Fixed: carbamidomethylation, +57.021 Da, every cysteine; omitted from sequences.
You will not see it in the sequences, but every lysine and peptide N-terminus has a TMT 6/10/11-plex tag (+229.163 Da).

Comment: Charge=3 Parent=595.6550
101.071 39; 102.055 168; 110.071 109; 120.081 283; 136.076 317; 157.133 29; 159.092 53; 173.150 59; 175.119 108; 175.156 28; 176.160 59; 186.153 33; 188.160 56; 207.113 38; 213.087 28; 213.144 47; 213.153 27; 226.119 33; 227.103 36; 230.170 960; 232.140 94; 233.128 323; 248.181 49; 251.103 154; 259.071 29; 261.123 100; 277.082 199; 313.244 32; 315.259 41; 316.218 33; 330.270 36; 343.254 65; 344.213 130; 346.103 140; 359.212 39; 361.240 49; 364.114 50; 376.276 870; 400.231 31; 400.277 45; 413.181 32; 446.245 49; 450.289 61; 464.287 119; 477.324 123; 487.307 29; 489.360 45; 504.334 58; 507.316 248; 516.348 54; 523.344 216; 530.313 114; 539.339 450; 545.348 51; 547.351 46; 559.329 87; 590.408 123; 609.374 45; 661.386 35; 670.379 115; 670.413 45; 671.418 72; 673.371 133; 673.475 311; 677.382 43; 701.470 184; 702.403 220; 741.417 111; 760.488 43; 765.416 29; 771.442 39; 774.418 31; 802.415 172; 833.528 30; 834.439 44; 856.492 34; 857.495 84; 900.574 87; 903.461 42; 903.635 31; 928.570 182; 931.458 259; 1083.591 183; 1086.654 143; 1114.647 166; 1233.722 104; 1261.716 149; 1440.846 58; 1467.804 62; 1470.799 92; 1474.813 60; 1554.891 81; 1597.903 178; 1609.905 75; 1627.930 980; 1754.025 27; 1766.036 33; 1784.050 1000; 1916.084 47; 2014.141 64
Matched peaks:
376.276	y1
507.316	y2
670.379	y3
741.417	y4
359.212	b1
446.245	b2
559.329	b3
673.371	b4
802.415	b5
931.458	b6
774.418	a5
903.461	a6
102.055	E immonium
136.076	Y immonium
230.170	whole tag
Candidate: ESLNEELAYMK
Estimated confidence: 99%
Modifications: only the fixed ones
Elemental formula: C73[13C]8H131N15[15N]2O25S
Precursor error: -0.0 ppm
Matched intensity: 28%
Cleavages seen: 10 of 10
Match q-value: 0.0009
Neutral mass: 1783.943 Da
Order not shown by the fragments: none

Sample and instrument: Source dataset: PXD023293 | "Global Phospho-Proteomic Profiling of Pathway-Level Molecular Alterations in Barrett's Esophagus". Species: Homo sapiens. Sample details: material: esophageal biopsy; multiplexed: Barrett's esophagus, paired adjacent normal and non-Barrett's control biopsies. The sample was digested using trypsin. The instrument was Q Exactive HF-X. Where isotope peaks gave a fragment's charge, it was converted to its singly charged m/z.